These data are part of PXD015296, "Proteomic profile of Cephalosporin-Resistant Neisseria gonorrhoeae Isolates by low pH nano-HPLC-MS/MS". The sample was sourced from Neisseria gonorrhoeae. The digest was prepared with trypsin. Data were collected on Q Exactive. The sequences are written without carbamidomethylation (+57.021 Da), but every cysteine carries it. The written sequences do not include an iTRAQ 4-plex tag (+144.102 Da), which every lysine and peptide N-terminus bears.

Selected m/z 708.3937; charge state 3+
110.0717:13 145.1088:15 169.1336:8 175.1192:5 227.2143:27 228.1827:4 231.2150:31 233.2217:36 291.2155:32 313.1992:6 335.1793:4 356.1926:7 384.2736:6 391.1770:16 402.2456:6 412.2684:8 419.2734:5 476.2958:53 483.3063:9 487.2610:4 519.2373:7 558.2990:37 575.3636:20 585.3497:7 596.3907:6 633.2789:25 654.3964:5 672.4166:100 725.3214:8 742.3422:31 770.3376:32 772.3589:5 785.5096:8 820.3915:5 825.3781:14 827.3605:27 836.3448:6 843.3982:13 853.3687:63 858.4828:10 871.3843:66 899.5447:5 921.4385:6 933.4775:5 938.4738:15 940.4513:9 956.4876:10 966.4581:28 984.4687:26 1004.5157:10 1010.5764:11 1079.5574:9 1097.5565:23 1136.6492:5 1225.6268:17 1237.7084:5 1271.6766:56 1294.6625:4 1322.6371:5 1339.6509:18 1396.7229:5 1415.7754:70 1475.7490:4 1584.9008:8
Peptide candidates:
1) MNQNHTILQNLPVGQK (prob. 90%)
Mods: only the fixed ones
Chemical formula: C86[13C]6H155N27[15N]2O26S
Theoretical neutral mass: 2122.1561 Da
Precursor error: +1.5 ppm
Cleavages seen: 6 of 15
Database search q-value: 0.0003
Order not shown by the fragments: M1-Q9, N10-L11
Peak identities: {"291.2155": "y1", "419.2734": "y2", "476.2958": "y3", "575.3636": "y4", "672.4166": "y5", "899.5447": "y7", "402.2456": "y2-NH3", "1010.5764": "y8-NH3", "858.4828": "y14-H2O 2+", "853.3687": "b6-NH3", "966.4581": "b7-NH3", "356.1926": "int(LQN)", "110.0717": "imm. H", "145.1088": "whole tag"}